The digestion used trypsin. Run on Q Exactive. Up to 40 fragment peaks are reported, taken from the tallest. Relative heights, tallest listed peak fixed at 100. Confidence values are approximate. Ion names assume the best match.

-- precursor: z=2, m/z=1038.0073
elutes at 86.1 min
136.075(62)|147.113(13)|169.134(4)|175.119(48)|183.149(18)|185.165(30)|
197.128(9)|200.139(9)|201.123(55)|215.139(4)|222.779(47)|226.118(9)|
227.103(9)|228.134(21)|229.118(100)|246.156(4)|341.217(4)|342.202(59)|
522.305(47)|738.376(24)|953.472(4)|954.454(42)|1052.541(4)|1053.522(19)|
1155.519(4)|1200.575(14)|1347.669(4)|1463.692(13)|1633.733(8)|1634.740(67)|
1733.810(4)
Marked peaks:
  229.118 b2
  1634.740 y14
  136.075 Y immonium
  342.202 b3
  201.123 a2
  175.119 y1
  522.305 y4
  954.454 y8
  738.376 y6
  1053.522 y9
  246.156 y2
  1347.669 y11
  1733.810 y15
Proposed sequence: VQ[+0.9840]LVGDDFFVTN[+0.9840]TDYLAR
Chance of being right: 0.80
Not ruled out: VQLVGDDFFVTN[+0.9840]TDYLAR picked at isotope +1, 0.05
Deamidation and a 13C precursor both add about 1 Da.
Measured neutral mass: 2074.000 Da